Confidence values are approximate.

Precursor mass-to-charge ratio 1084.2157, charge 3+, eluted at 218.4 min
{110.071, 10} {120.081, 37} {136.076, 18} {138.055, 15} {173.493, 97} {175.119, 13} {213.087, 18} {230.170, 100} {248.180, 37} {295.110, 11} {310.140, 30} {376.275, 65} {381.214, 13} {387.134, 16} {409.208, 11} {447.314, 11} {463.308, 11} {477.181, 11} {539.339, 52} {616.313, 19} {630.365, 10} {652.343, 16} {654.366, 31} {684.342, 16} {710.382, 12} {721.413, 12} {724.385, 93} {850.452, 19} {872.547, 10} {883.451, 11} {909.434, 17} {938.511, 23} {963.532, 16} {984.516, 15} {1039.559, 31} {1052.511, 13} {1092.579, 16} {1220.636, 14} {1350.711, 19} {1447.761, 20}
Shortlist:
  FSK(tmt)EEIEQM(ox)FAAFPPDVTGNLDYK(tmt) (near certain)
Molecular formula: C143[13C]8H226N30[15N]2O45S; Theoretical neutral mass: 3249.6310 Da; Precursor error: -1.8 ppm; Intensity explained: 65%; Backbone bonds with an ion: 13 of 23; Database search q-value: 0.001; Measured neutral mass: 3249.625 Da; Order not fixed by the main ion series: F1-E4, F10-F13, P15-V17, G19-L21
Ions assigned: Imm-F (120.081), Imm-Y (136.076), internal PD (213.087), tag ion (230.170), internal M(ox)F (295.110), internal PPD (310.140), y1 (376.275), internal PPDV (409.208), y2 (539.339), y3 (654.366), b9^2 (684.342), b4 (721.413), y11^2 (724.385), b5 (850.452), y6 (938.511), b6 (963.532), y7 (1039.559), b7 (1092.579), b8 (1220.636), y10 (1350.711), y11 (1447.761)

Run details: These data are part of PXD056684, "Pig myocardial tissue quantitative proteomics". Organism of origin: Sus scrofa domesticus. Sample details: strain: Large White; material: myocardial tissue. Proteins were subjected to digestion with trypsin. Tandem mass spectra were obtained on Orbitrap Fusion by means of HCD fragmentation.